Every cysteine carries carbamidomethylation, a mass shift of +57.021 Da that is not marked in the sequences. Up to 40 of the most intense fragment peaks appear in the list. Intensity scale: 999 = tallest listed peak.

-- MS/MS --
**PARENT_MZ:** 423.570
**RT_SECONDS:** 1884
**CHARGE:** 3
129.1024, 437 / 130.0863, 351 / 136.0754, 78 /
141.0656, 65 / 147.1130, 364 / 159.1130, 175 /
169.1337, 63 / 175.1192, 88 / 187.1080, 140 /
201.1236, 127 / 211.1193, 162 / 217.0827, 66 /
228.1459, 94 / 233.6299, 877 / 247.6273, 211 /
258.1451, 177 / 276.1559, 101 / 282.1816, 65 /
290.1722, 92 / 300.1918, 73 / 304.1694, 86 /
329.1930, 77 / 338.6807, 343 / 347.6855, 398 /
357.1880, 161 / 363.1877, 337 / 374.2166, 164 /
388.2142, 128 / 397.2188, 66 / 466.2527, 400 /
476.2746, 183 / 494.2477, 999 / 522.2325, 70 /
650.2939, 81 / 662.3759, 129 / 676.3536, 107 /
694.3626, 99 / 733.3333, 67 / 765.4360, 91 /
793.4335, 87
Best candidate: AREHLSVLSEK [99%]
Molecular formula: C54H93N17O18; Calculated monoisotopic mass: 1267.6884 Da; Cleavages seen: 9 of 10; Order not fixed by the main ion series: A1-R2
Peak identities:
129.1024: y(1)-H2O
130.0863: y(1)-NH3
147.1130: y(1)
159.1130: int(SV-CO)
187.1080: int(SV)
201.1236: int(LS)
211.1193: b(2)-NH3
217.0827: int(SE)
228.1459: b(2)
247.6273: b(4)++
258.1451: y(2)-H2O
276.1559: y(2)
282.1816: int(LSV-H2O)
300.1918: int(LSV)
304.1694: b(5)++
329.1930: a(3)
338.6807: b(6)-H2O++
347.6855: b(6)++
357.1880: b(3)
363.1877: y(3)
388.2142: b(7)-H2O++
397.2188: b(7)++
466.2527: a(4)
476.2746: y(4)
494.2477: b(4)
662.3759: y(6)
676.3536: b(6)-H2O
694.3626: b(6)
765.4360: a(7)
793.4335: b(7)

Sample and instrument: Cleavage enzyme: trypsin. Fragmentation was carried out by HCD, with Q Exactive as the instrument.